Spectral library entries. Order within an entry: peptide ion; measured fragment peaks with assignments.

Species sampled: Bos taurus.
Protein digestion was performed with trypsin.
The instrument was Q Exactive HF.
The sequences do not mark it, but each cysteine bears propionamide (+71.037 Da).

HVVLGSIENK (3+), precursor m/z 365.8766
84.045 7 immonium E-H2O
84.081 23 immonium K-NH3
86.097 100 immonium L/I
89.060 5
102.055 11 immonium E
110.071 18 immonium H
120.080 12
123.353 5
129.102 37 y1-H2O+
130.086 12 y1-NH3+
136.076 10
147.113 32 y1+
169.096 5
169.133 6
173.128 13 internal SI-CO
175.118 9
185.091 6
201.123 9 internal SI
209.139 6 a2+
212.970 16
218.150 10
237.133 13 b2+
318.192 16 b3-H2O+
330.711 13
335.376 5
336.202 21 b3+
348.320 5
372.186 16 y3-H2O+
374.239 5
390.194 9 y3+
488.284 7
500.277 6
506.303 7 b5+
623.689 5
Probability correct: 0.98

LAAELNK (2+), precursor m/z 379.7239
56.050 1
60.045 2
63.812 1
70.066 13
72.081 7
74.060 4
84.045 4 immonium E-H2O
84.081 9 immonium K-NH3
86.097 100 immonium L/I
86.102 1
86.103 1
87.056 1 immonium N
88.040 1
101.071 1
102.055 3 immonium E
110.071 7
112.076 7
112.085 1
120.081 5
129.066 1
129.102 16 y1-H2O+
130.087 5 y1-NH3+
136.075 7
143.082 2 internal AA
143.118 3
147.113 9 y1+
157.134 40 a2+
159.077 1
167.081 1
169.133 1
171.113 1
173.092 2 internal AE-CO
175.119 4
185.128 23 b2+
187.143 1
195.076 1
197.128 1
200.140 4 internal LN-CO
201.087 5 internal AE
204.135 2
226.118 3
228.134 5 internal LN
237.126 1
244.128 3 y2-NH3+
246.183 1
249.159 3
251.150 3
256.167 1 b3+
260.195 1
261.155 11 y2+
272.125 3 internal AAE
294.122 2
294.671 3
303.567 1
314.173 2 y6-H2O++
322.656 2
339.206 1
357.214 1 y3-NH3+
358.162 1
361.183 4
362.179 3
362.656 2
362.969 1
374.239 9 y3+
385.210 1 b4+
482.260 1
485.265 1 y4-H2O+
499.252 1
503.282 4 y4+
530.328 3
547.262 1
557.294 1 y5-NH3+
574.319 23 y5+
588.325 1
601.367 2
645.355 16 y6+
Probability correct: 0.99

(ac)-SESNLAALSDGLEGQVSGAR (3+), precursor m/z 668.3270
143.118 19 internal GL-CO
147.113 15
157.133 14 internal LA-CO
159.091 9
169.133 11
171.112 22 internal GL
175.118 34 y1+
185.128 18 internal LA
197.128 16
199.071 18
201.123 63 internal LS
212.954 15
212.975 19
221.704 10
226.118 19
228.133 12 internal NL
229.118 38
233.131 29
241.082 38 b2-H2O+
242.150 13
246.154 11 y2+
256.674 10
259.092 18 b2+
261.125 23
270.147 10
285.160 10
294.181 16
297.120 11
303.178 26 y3+
303.536 9
321.452 10
328.113 20 b3-H2O+
346.119 12 b3+
357.176 41 internal GLEG
370.207 11 internal NLAA
390.211 59 y4+
442.156 26 b4-H2O+
460.165 20 b4+
460.887 10
489.275 38 y5+
489.348 11
520.274 69
526.310 17
526.808 18
545.282 15
555.247 15 b5-H2O+
573.246 56 b5+
574.260 13
600.333 16
617.332 11 y6+
644.280 20 b6+
674.357 100 y7+
738.380 30
800.423 16
803.402 75 y8+
849.417 22
864.420 11 y18-NH3++
866.438 27
867.457 11
973.508 21 y10+
979.530 51
980.505 13
991.853 12
1051.612 33
1088.525 14 y11+
1175.546 24 y12+
Probability correct: 0.99

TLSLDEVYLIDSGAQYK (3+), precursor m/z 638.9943
133.061 10
136.076 100 immonium Y
147.113 22 y1+
155.082 12
157.134 35
166.523 9
169.133 24
173.129 12
175.120 17
185.128 52
187.144 67 a2+
197.129 16 b2-H2O+
199.181 11
201.124 20
212.956 16
212.975 19
215.139 22 b2+
229.118 37
244.166 17
249.161 13
265.201 9
300.156 17
310.176 22 y2+
342.201 17 internal LID
344.144 11 internal DEV
413.238 18
421.210 11 y3-NH3+
495.791 27
509.278 14 y4+
510.267 34
533.288 12
566.295 27 y5+
609.296 13
623.348 55
627.310 17
641.315 15 b6-H2O+
653.325 57 y6+
687.390 11
689.309 14
722.383 11
752.393 61
768.349 99 y7+
865.480 52
881.433 61 y8+
885.444 15
933.520 16
980.501 81
989.575 15
990.569 40
994.524 19 y9+
1093.581 36
1157.587 16 y10+
1164.632 14
1243.044 11
Probability correct: 0.99

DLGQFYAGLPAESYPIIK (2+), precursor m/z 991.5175
136.075 10 immonium Y
138.054 7
147.112 9 y1+
169.133 3
173.128 4
175.119 6
183.149 3 internal LP-CO
186.087 11 internal GQ
187.144 8
201.123 23 a2+
204.087 5
211.143 10 internal LP
215.139 4
229.118 24 b2+
233.131 4
260.196 10 y2+
286.139 7 b3+
298.139 8 internal PAE
299.171 6 internal LGQ
303.166 10
303.582 4
324.229 4 internal PII
333.155 6 internal GQF
357.173 4
385.174 4 internal PAES
414.197 10 b4+
470.333 53 y4+
474.231 6
493.204 4
502.229 4
516.241 5
530.218 5
543.253 4 b5-H2O+
548.236 5 internal PAESY
550.227 7
552.270 4
561.266 14 b5+
633.396 5 y5+
709.351 4
720.427 8 y6+
758.372 5
849.461 6 y7+
852.404 5
871.451 5
890.412 4
920.501 4 y8+
931.458 5
965.477 7 b9+
1017.561 100 y9+
1130.651 8 y10+
1187.667 38 y11+
1258.704 35 y12+
1265.581 5
1421.775 26 y13+
1422.754 11
1512.223 4
1568.823 11 y14+
Probability correct: 0.99